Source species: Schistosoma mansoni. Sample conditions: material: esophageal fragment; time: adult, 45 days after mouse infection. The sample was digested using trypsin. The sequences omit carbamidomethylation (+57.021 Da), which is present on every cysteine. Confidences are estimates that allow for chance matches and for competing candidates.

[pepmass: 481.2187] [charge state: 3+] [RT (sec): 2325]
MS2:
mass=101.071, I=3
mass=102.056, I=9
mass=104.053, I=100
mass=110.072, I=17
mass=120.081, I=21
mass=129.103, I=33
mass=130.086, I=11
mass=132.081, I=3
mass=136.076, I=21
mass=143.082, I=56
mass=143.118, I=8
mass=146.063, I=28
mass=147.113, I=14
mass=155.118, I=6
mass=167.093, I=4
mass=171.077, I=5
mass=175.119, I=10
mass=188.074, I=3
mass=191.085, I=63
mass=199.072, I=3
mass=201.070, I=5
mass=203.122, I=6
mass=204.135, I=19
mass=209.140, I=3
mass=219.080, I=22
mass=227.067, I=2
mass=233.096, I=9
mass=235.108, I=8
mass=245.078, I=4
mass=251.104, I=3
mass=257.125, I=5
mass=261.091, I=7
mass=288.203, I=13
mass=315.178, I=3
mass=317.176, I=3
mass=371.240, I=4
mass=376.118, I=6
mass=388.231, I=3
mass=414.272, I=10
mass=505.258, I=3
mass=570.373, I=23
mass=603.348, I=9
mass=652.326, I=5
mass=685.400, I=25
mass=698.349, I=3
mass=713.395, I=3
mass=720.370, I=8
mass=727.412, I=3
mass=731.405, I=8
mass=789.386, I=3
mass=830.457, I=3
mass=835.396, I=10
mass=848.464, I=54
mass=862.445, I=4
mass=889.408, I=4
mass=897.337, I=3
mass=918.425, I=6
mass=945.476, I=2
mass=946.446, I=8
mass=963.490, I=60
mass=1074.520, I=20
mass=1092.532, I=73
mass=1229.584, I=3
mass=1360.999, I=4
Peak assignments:
m/z 147.113: y(1) +K
m/z 204.135: y(2) +G
m/z 414.272: y(4) +PL
m/z 570.373: y(5) +R
m/z 685.400: y(6) +D
m/z 848.464: y(7) +Y
m/z 963.490: y(8) +D
m/z 1092.532: y(9) +E
m/z 219.080: b(2) +MS
m/z 129.103: y(1)-H2O
m/z 130.086: y(1)-NH3
m/z 830.457: y(7)-H2O
m/z 945.476: y(8)-H2O
m/z 1074.520: y(9)-H2O
m/z 201.070: b(2)-H2O
m/z 191.085: a(2)
m/z 227.067: ED-H2O internal
m/z 233.096: ME-CO internal
m/z 245.078: ED internal
m/z 261.091: ME internal
m/z 376.118: MED internal
m/z 102.056: imm. E
m/z 104.053: imm. M
m/z 136.076: imm. Y
Leading candidate: MSMEDYDRPLGK, probability 0.99
Explained intensity: 66%; Bonds covered: 9 of 11